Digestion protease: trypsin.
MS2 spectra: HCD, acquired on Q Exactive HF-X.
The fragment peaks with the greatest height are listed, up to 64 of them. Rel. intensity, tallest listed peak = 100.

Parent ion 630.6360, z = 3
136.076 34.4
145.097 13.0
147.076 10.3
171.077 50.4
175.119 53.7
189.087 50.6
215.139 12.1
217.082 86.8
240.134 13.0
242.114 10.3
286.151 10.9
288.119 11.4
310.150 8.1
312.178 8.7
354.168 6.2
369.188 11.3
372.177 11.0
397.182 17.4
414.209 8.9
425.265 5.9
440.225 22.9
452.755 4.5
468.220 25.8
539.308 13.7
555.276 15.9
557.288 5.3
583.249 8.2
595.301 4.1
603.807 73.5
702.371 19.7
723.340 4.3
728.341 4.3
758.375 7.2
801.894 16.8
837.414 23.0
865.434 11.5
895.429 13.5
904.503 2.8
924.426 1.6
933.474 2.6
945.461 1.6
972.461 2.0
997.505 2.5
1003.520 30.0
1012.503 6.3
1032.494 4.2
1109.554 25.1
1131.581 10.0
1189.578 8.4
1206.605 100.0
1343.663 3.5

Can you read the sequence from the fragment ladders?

The precursor m/z of 630.6360 at charge 3+ translates to a neutral mass of 1888.886 Da.

y ions: C-terminus first, starting mass water plus a proton (19.018):
y1 175.119: +156.101 = R
y2 312.178: +137.059 = H
y3 425.265: +113.087 = L/I
y4 539.308: +114.043 = N
y5 702.371: +163.063 = Y
y6 865.434: +163.063 = Y
y7 1012.503: +147.069 = F
y8 1109.554: +97.051 = P
y9 1206.605: +97.051 = P
y10 1343.663: +137.058 = H
Remainder from the last y ion to MH+: 546.23 = residues not identified by this step

The b series is read from the N-terminus and starts from a proton (1.007):
b2 217.082: +216.075 = a mass that would fit C + L/I, or D + T, or E + S
b3 288.119: +71.037 = A

b 288.119 plus y 1343.663 differs from the neutral mass plus two protons by 259.12 = a mass that would fit C + R, or K + M, or M + Q

The steps fix <216.075>A<259.12>HPPFYYNLHR, where a mass stands for residues that they leave open. L = Leu or Ile.

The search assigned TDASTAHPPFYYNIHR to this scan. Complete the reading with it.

Gap 216.075 -> TD (216.075)
Gap 259.12 -> STA (259.117)
The peptide's calculated mass is 1888.886 Da.

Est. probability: 99%
Assigned peaks: Y immonium at 136.076, y_1 at 175.119, a_2 at 189.087, b_2 at 217.082, b_3 at 288.119, int TAH at 310.150, y_2 at 312.178, int STAH at 397.182, y_3 at 425.265, y_4 at 539.308, y_8 2+ at 555.276, y_9 2+ at 603.807, y_5 at 702.371, y_12 2+ at 758.375, y_13 2+ at 801.894, y_14 2+ at 837.414, y_6 at 865.434, y_7 at 1012.503, y_8 at 1109.554, y_9-NH3 at 1189.578, y_9 at 1206.605, y_10 at 1343.663